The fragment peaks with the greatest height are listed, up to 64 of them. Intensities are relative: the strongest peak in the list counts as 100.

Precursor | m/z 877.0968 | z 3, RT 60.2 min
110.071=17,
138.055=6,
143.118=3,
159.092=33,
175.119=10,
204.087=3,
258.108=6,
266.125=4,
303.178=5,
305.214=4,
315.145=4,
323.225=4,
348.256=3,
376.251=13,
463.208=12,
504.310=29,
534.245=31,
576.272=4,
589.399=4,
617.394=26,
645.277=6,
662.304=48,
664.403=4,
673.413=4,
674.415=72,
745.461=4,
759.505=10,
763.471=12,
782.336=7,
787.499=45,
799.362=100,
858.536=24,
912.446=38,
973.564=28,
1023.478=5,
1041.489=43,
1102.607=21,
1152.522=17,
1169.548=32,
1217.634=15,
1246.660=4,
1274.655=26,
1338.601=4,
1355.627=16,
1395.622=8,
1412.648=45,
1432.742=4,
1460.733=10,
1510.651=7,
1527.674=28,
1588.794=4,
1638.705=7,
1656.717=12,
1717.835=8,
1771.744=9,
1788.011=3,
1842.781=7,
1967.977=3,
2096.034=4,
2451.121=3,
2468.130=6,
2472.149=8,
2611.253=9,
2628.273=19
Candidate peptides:
1) (+304.21)-AQLGIADEN(+0.98)GWQEIHQAC(+57.02)QR: high
Chemical formula: C105[13C]7H174N32[15N]2O37S; Calculated mass: 2628.2675 Da; Bond coverage: 19 of 19; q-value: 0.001; Source protein: SH3 and multiple ankyrin repeat domains protein 1 (Shank1, Q9WV48); Protein positions: 305-324; Residues the ladder does not order: none
Ion assignments: imm. H = 110.071; imm. W = 159.092; y1 = 175.119; internal-QE = 258.108; internal-HQ = 266.125; y2 = 303.178; intact tag = 305.214; internal-WQ = 315.145; a1 = 348.256; b1 = 376.251; y3 = 463.208; b2 = 504.310; y4 = 534.245; y9-H2O(2+) = 576.272; a3 = 589.399; b3 = 617.394; y5-NH3 = 645.277; y5 = 662.304; b4 = 674.415; a5 = 759.505; y6-NH3 = 782.336; b5 = 787.499; y6 = 799.362; b6 = 858.536; y7 = 912.446; b7 = 973.564; y8-H2O = 1023.478; y8 = 1041.489; b8 = 1102.607; y9-NH3 = 1152.522; y9 = 1169.548; b9 = 1217.634; a10 = 1246.660; b10 = 1274.655; y10-NH3 = 1338.601; y10 = 1355.627; y11-NH3 = 1395.622; y11 = 1412.648; a11 = 1432.742; b11 = 1460.733; y12-NH3 = 1510.651; y12 = 1527.674; b12 = 1588.794; y13-H2O = 1638.705; y13 = 1656.717; b13 = 1717.835; y14 = 1771.744; y15 = 1842.781; b15 = 1967.977; b16 = 2096.034

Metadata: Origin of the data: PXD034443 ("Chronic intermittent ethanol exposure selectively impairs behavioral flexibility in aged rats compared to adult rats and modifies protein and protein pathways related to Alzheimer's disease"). The analysed material came from Rattus norvegicus. Recorded for this sample: material: hippocampus; time: aged (70 weeks old at start); tmt mix: ethanol gavage and water gavage rats; fraction: 16. The enzyme used for digestion was trypsin. Spectra were acquired on Q Exactive HF.